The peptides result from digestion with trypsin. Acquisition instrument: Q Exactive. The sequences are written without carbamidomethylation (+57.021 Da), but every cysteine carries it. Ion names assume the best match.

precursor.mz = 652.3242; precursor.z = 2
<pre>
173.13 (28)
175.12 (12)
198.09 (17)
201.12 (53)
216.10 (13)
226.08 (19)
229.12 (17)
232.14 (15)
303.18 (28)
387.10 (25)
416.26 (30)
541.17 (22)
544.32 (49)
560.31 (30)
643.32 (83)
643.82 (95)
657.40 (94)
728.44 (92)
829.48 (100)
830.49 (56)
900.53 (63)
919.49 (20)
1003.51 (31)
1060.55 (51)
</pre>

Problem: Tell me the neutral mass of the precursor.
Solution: Taking the proton mass 1.00728 off the m/z and then multiplying by 2 gives 1302.634 Da.

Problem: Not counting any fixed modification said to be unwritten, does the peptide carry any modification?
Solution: None.

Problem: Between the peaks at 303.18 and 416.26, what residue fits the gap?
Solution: Taking the difference yields 113.08, in agreement with leucine or isoleucine (L/I), residue mass 113.08.

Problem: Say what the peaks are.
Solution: precursor-H2O(2+) 13C 643.82 | y6 657.40 | y7 728.44 | precursor-H2O(2+) 643.32 | y9 900.53 | y10 1060.55 | y5 544.32 | y4 416.26 | y3 303.18 | b3-NH3 387.10 | b2-H2O 226.08 | y2 232.14 | a2 216.10 | y1 175.12

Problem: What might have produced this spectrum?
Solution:
* QDCATALQLAGR, very high

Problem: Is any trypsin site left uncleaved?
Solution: Zero missed sites.